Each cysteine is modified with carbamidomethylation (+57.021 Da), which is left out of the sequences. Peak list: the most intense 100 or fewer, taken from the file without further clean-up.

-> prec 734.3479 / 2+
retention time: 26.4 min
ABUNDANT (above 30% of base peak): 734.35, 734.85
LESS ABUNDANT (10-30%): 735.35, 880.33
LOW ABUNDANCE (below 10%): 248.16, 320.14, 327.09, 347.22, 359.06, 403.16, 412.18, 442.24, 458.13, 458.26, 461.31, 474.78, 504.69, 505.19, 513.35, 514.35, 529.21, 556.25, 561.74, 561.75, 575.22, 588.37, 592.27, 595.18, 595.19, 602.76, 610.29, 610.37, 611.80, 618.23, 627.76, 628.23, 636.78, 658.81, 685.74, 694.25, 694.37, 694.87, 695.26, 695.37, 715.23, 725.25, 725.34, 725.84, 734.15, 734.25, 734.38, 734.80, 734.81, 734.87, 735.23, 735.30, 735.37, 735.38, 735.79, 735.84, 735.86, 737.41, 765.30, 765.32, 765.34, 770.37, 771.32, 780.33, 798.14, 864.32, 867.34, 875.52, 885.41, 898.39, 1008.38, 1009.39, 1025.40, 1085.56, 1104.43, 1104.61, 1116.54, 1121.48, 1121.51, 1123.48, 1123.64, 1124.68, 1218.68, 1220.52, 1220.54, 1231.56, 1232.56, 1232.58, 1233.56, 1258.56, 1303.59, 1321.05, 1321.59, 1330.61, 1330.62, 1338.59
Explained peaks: y2+ at 248.16, y3+ at 347.22, internal VDY(ph) at 458.13, b8++ at 504.69, y5+ at 588.37, b4+ at 595.19, b5+ at 694.25, prec-H2O++ at 725.34, prec-H2O++ iso1 at 725.84, prec++ at 734.35, b6+ at 765.30, b7+ at 880.33, b8+ at 1008.38, b8+ iso1 at 1009.39, b9-NH3+ at 1104.43, y9+ at 1116.54, b9+ at 1121.48, b10+ at 1220.54, y10+ at 1231.56, y10+ iso1 at 1232.56, y10+ iso2 at 1233.56, b11-H2O+ at 1303.59, b11+ at 1321.59, y11+ at 1330.62
Likeliest peptide: HVDY(ph)VADQIVTK
ID confidence: near certain, 99%
Mods: phosphorylation on Y4 | Calculated mass: 1466.6807 Da | Bond coverage: 11 of 11 | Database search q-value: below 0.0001 | Protein match: DNA topoisomerase 2-alpha (TOP2A, P11388) | Location: 325-336 | Protein's organism: Homo sapiens | Neutral mass: 1466.681 Da

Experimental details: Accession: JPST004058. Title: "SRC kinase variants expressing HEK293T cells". Derived from Homo sapiens. Sample details: strain: HEK293T; material: cell lysate; extract: TiO2 phosphopeptide enrichment. Proteolysis was carried out with trypsin.